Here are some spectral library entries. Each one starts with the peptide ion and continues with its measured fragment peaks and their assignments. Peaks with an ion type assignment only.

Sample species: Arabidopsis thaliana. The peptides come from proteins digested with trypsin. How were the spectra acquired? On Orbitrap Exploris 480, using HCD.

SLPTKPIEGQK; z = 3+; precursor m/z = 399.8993
m/z=173.128 intensity=100 id=a2
m/z=129.102 intensity=52 id=y1-H2O
m/z=671.371 intensity=36 id=y6
m/z=333.194 intensity=13 id=y9³⁺
m/z=499.287 intensity=12 id=y9²⁺
m/z=171.113 intensity=12 id=internal-PT-CO
m/z=201.123 intensity=11 id=b2
m/z=230.150 intensity=9 id=internal-TK
m/z=799.469 intensity=8 id=y7
m/z=130.087 intensity=7 id=y1-NH3
m/z=147.113 intensity=7 id=y1
m/z=332.191 intensity=7 id=y3
m/z=461.236 intensity=7 id=y4
m/z=199.108 intensity=7 id=internal-PT
m/z=900.506 intensity=7 id=y8
m/z=215.138 intensity=4 id=internal-IE-CO
m/z=327.200 intensity=4 id=internal-PTK
m/z=183.149 intensity=4 id=internal-LP-CO
m/z=654.349 intensity=3 id=y6-NH3
m/z=450.763 intensity=3 id=y8²⁺
m/z=212.139 intensity=3 id=internal-TK-H2O
m/z=574.320 intensity=3 id=y5
m/z=258.145 intensity=2 id=y2-NH3
m/z=243.134 intensity=2 id=internal-IE
m/z=336.188 intensity=2 id=y6²⁺
m/z=340.185 intensity=2 id=internal-PIE
m/z=653.363 intensity=2 id=y6-H2O
m/z=211.145 intensity=2 id=internal-LP
m/z=186.086 intensity=1 id=internal-GQ
Estimated probability: 0.99

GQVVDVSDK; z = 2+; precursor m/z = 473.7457
m/z=186.087 intensity=100 id=b2
m/z=129.102 intensity=59 id=y1-H2O
m/z=169.060 intensity=55 id=b2-NH3
m/z=662.335 intensity=50 id=y6
m/z=761.404 intensity=44 id=y7
m/z=147.112 intensity=37 id=y1
m/z=349.171 intensity=35 id=y3
m/z=563.269 intensity=33 id=y5
m/z=130.086 intensity=24 id=y1-NH3
m/z=448.241 intensity=23 id=y4
m/z=158.092 intensity=22 id=a2
m/z=314.171 intensity=17 id=internal-VVD
m/z=262.139 intensity=16 id=y2
m/z=285.156 intensity=10 id=b3
Estimated probability: 0.99